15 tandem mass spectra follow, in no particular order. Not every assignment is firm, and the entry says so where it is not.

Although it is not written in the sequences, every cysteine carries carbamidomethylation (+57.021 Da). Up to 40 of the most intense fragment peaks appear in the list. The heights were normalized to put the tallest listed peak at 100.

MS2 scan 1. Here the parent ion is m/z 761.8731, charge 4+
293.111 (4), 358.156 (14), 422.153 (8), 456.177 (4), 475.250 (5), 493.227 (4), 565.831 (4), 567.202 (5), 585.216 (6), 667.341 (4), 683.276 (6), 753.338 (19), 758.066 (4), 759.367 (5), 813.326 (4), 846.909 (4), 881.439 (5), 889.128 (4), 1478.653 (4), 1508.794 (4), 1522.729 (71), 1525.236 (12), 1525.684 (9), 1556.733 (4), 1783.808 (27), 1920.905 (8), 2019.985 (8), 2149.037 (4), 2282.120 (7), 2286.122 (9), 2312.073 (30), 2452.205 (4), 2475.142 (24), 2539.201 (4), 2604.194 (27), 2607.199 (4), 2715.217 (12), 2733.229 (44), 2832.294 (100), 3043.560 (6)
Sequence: LVVEEYYEVLDHCSSILNKYDDNVK
Estimated confidence: near certain
Ions assigned: EY internal = 293.111, EEY internal = 422.153, EYY internal = 456.177, y4+ = 475.250, EEYY internal = 585.216, y6+ = 753.338, y14++ = 846.909, y7+ = 881.439, parent++ = 1522.729, y16+ = 1920.905, y17+ = 2019.985, y18+ = 2149.037, y19+ = 2312.073, y20+ = 2475.142, y21+ = 2604.194, y22-H2O+ = 2715.217, y22+ = 2733.229, y23+ = 2832.294

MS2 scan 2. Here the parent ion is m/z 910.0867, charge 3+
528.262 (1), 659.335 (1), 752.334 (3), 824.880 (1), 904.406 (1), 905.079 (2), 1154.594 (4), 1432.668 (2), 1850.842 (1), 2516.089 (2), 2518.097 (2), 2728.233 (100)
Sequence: VLHCTGHIHVYDTNSNQPQCGYK
Estimated confidence: very likely
Ions assigned: b9++ = 528.262, b11++ = 659.335, y6+ = 752.334, parent-NH3+++ = 904.406, b10+ = 1154.594, b12+ = 1432.668, y21+ = 2516.089, parent+ = 2728.233

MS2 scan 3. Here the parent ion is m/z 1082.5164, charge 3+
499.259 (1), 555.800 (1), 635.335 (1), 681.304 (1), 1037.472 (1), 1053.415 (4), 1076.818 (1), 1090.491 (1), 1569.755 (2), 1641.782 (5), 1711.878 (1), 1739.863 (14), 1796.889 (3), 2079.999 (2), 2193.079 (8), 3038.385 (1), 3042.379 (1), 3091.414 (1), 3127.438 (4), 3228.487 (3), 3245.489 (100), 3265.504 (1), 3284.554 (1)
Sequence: KYTELPHGAISEDQAVGPADIPCDSTGQTST
Estimated confidence: very likely
Ions assigned: b9++ = 499.259, b10++ = 555.800, b5+ = 635.335, y7+ = 681.304, y10+ = 1053.415, parent-NH3+++ = 1076.818, b14+ = 1569.755, b16+ = 1739.863, b17+ = 1796.889, b20+ = 2079.999, b21+ = 2193.079, parent+ = 3245.489

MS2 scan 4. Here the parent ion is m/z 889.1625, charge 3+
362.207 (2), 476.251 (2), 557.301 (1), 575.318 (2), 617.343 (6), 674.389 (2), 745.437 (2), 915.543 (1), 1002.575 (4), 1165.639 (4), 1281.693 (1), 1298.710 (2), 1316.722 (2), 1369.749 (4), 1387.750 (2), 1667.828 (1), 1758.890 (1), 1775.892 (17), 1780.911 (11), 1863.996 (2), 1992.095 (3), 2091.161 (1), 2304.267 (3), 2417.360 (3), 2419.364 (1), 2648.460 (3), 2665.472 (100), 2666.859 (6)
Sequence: TFINVVKNEGITALYSGLKPTMIR
Estimated confidence: near certain
Ions assigned: b3+ = 362.207, b4+ = 476.251, b5+ = 575.318, y5+ = 617.343, b6+ = 674.389, y6+ = 745.437, y8+ = 915.543, y9+ = 1002.575, y10+ = 1165.639, b12-H2O+ = 1298.710, b12+ = 1316.722, b13-H2O+ = 1369.749, b13+ = 1387.750, y17+ = 1863.996, y18+ = 1992.095, y19+ = 2091.161, y21+ = 2304.267, y22+ = 2417.360, parent+ = 2665.472

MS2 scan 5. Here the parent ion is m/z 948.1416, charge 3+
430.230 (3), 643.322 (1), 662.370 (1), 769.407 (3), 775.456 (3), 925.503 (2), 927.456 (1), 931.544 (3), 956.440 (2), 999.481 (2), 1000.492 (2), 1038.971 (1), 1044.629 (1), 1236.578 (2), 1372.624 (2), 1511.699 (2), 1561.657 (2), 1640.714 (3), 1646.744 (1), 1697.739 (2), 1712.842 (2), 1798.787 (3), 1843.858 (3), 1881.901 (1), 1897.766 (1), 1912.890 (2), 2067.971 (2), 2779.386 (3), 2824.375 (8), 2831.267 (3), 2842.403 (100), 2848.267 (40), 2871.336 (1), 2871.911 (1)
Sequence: MSTGPDIHHFIMGSEGTLGVITEATIK
Estimated confidence: very likely
Ions assigned: y6+ = 662.370, y7+ = 775.456, y9+ = 931.544, b18++ = 956.440, y10+ = 1044.629, b11+ = 1236.578, b15+ = 1640.714, b16+ = 1697.739, b17+ = 1798.787, b20+ = 2067.971, parent+ = 2842.403

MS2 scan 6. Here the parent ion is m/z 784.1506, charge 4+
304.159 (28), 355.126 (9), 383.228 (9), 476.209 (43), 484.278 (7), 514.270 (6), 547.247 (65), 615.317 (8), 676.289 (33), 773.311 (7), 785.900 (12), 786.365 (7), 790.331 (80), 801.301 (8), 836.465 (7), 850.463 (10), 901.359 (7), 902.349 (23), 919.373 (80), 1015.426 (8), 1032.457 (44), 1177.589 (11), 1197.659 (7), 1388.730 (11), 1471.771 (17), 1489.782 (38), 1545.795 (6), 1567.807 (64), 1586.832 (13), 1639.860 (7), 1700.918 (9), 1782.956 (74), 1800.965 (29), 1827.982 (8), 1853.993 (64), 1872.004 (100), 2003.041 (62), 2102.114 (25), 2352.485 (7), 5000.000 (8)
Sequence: SILQM(ox)SLDHHIVTPLTSLVIENEAGDER
Estimated confidence: very likely
Ions assigned: y2+ = 304.159, y4+ = 476.209, y5+ = 547.247, y6+ = 676.289, y7-NH3+ = 773.311, b14-H2O++ = 785.900, y7+ = 790.331, y8-H2O+ = 901.359, y8-NH3+ = 902.349, y8+ = 919.373, y9-NH3+ = 1015.426, y9+ = 1032.457, b18+ = 2003.041, b19+ = 2102.114

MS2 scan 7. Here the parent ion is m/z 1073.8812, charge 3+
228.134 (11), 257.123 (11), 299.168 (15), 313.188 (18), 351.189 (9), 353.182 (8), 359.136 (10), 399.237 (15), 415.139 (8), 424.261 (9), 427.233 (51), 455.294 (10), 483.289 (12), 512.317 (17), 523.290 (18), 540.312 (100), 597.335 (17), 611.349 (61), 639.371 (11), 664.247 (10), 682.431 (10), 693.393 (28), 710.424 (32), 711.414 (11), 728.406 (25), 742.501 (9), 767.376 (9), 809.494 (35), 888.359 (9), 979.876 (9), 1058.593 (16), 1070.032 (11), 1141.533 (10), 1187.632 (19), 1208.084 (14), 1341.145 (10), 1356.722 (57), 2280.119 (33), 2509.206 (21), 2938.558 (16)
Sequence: NIAQIAVVMGSCTAGGAYVPAMADENIIVRK
Estimated confidence: very likely
Ions assigned: b2+ = 228.134, AGGA internal = 257.123, b3+ = 299.168, IAQ internal = 313.188, a4+ = 399.237, b4+ = 427.233, b5-NH3+ = 523.290, b5+ = 540.312, b6+ = 611.349, a7+ = 682.431, b7-NH3+ = 693.393, b7+ = 710.424, y13++ = 728.406, y6+ = 742.501, b8+ = 809.494, y12+ = 1356.722, y22+ = 2280.119

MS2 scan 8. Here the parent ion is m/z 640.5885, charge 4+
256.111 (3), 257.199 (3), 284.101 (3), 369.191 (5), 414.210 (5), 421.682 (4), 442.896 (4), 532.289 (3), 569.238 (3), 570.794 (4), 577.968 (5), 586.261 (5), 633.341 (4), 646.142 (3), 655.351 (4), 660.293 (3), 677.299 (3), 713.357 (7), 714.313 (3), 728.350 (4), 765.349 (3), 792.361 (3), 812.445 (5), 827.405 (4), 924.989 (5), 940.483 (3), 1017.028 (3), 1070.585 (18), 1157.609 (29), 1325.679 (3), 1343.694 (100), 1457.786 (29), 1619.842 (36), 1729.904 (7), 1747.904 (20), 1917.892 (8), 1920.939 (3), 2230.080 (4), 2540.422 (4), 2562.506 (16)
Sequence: ILNWEGVQYLWSFVLENHRR
Estimated confidence: very likely
Ions assigned: LNW internal = 414.210, y9-NH3++ = 570.794, b6+ = 713.357, b7+ = 812.445, b8+ = 940.483, y16++ = 1017.028, y8+ = 1070.585, y9+ = 1157.609, y10-H2O+ = 1325.679, y10+ = 1343.694, y12+ = 1619.842, y13-H2O+ = 1729.904, y13+ = 1747.904

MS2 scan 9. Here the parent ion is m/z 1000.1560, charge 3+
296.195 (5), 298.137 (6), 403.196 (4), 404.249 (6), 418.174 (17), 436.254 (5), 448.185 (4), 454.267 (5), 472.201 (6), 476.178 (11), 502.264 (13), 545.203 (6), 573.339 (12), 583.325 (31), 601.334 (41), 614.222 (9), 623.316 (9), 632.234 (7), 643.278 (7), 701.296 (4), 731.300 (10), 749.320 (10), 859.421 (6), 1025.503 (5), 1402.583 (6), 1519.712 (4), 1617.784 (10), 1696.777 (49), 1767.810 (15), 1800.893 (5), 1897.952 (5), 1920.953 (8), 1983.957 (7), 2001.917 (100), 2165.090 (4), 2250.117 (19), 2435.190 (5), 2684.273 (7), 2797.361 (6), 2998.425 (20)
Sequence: DSICSSVSLESSAAETQEEMLQVLKEK
Estimated confidence: toss-up
Ions assigned: b3-H2O+ = 298.137, y3+ = 404.249, a4+ = 448.185, b4+ = 476.178, b5-H2O+ = 545.203, b6-H2O+ = 632.234, b7-H2O+ = 731.300, b7+ = 749.320, y18++ = 1025.503, y17+ = 1920.953, y20+ = 2250.117, parent+ = 2998.425

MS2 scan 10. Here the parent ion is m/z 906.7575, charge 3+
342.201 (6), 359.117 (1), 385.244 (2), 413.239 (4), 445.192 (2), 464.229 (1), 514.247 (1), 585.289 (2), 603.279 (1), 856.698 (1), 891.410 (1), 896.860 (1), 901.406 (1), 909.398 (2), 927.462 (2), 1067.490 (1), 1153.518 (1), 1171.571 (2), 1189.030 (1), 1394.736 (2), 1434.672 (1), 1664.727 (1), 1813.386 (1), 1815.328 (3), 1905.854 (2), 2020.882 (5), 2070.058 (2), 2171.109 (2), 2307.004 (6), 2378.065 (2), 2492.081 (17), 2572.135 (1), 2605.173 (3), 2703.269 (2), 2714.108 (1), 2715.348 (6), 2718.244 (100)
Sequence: LLDAGDLDIEDDMKAQMNCFYLK
Estimated confidence: very likely
Ions assigned: b3+ = 342.201, DAGD internal = 359.117, a4+ = 385.244, b4+ = 413.239, b6+ = 585.289, y17++ = 1067.490, y19++ = 1153.518, y20++ = 1189.030, y15+ = 1905.854, y16+ = 2020.882, y21+ = 2492.081, b22+ = 2572.135, y22+ = 2605.173, parent+ = 2718.244

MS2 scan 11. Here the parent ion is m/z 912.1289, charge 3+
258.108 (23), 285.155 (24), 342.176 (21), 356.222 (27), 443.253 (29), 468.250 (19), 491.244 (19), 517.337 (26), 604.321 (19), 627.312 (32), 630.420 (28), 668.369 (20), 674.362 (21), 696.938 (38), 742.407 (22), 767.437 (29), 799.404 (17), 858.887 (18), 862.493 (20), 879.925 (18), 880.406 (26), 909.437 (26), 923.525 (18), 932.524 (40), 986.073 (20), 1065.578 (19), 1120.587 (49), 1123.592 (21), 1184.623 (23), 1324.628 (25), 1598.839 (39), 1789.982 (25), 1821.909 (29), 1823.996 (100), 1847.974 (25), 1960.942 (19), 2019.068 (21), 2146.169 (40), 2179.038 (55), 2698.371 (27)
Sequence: LLESLGYSLYASLGTADFYTEHGVK
Estimated confidence: very likely
Ions assigned: y5++ = 285.155, b3+ = 356.222, b4+ = 443.253, y16++ = 879.925, y12+ = 1324.628, y20+ = 2179.038

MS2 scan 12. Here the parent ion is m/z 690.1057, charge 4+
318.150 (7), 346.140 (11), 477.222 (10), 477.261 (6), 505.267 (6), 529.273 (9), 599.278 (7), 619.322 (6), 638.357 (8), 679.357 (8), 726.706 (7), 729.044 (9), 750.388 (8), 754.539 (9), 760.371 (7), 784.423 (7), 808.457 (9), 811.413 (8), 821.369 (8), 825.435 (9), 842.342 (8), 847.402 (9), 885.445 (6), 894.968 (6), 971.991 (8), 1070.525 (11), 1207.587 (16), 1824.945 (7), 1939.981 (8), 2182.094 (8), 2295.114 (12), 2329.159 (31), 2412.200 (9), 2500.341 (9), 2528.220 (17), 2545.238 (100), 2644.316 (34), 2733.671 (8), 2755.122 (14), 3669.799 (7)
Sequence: LVDTFLEDVKNLYHSEAFSINFR
Estimated confidence: very likely
Ions assigned: y5-NH3+ = 619.322, y9+ = 1070.525, y10+ = 1207.587, y15+ = 1824.945, y16+ = 1939.981, y18+ = 2182.094, y19+ = 2329.159, y20-H2O+ = 2412.200, y21-NH3+ = 2528.220, y21+ = 2545.238, y22+ = 2644.316

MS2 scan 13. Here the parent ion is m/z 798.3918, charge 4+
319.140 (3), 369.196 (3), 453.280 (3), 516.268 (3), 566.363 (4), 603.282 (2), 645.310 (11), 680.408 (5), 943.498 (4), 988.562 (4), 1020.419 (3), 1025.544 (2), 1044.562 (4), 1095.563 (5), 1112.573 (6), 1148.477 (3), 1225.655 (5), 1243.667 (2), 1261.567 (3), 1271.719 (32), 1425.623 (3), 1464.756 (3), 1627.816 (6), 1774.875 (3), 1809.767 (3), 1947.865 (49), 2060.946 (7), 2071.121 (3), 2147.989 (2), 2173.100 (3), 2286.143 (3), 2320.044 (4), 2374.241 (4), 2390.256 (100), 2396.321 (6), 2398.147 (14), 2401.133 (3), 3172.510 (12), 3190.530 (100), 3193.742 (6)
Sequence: KPNIINFDTSLPTSHTYLGADMEEFHGR
Estimated confidence: very likely
Ions assigned: y3+ = 369.196, b4+ = 453.280, y4+ = 516.268, b5+ = 566.363, y5+ = 645.310, b6+ = 680.408, y8+ = 1020.419, b9-H2O+ = 1025.544, b10-H2O+ = 1112.573, y10+ = 1148.477, b11-H2O+ = 1225.655, b11+ = 1243.667, y11+ = 1261.567, y17+ = 1947.865, y18+ = 2060.946, y19+ = 2147.989, b21+ = 2286.143, parent+ = 3190.530

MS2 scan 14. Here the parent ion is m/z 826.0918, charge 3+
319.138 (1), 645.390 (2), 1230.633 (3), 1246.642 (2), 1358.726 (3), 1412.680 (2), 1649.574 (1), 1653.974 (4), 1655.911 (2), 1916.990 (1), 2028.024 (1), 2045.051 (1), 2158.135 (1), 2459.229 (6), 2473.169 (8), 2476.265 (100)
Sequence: NGFIQSLKDDPSQSTNVLGEAKK
Estimated confidence: toss-up
Ions assigned: b3+ = 319.138, y6+ = 645.390, y13+ = 1358.726, b13-H2O+ = 1412.680, y18+ = 1916.990, y19-NH3+ = 2028.024, y19+ = 2045.051, y20+ = 2158.135, parent+ = 2476.265

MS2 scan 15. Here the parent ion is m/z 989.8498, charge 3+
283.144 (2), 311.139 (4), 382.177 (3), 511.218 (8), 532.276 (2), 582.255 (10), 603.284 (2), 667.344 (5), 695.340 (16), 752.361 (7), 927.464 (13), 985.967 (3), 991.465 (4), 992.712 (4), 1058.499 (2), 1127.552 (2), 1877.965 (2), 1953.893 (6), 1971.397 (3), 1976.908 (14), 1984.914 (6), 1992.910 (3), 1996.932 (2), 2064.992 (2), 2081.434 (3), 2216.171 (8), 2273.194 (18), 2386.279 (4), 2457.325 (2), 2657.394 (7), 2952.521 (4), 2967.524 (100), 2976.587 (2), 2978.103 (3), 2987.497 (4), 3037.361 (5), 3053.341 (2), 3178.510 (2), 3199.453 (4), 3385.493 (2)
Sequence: YFAEALGPLQSFQARPDDLLINTYPK
Estimated confidence: very likely
Ions assigned: a2+ = 283.144, b2+ = 311.139, b3+ = 382.177, b4+ = 511.218, b5+ = 582.255, a6+ = 667.344, b6+ = 695.340, b7+ = 752.361, y16+ = 1877.965, y19+ = 2216.171, y20+ = 2273.194, y21+ = 2386.279, y22+ = 2457.325, y24+ = 2657.394, parent+ = 2967.524

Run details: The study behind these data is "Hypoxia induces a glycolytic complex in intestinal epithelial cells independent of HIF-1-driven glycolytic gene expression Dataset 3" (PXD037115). Sample origin: Homo sapiens. The study asks how hypoxia promotes glycolysis beyond HIF-1-driven transcription of glycolytic enzymes. Rate-limiting glycolytic enzymes were immunoprecipitated from Caco-2 intestinal epithelial cells kept in normoxia or hypoxia (1% O2), and their interactomes were analysed by mass spectrometry. The enzyme used for digestion was trypsin. The instrument used was Q Exactive. The peak lists were processed by MaxQuant, which moves fragments of known charge to their 1+ m/z.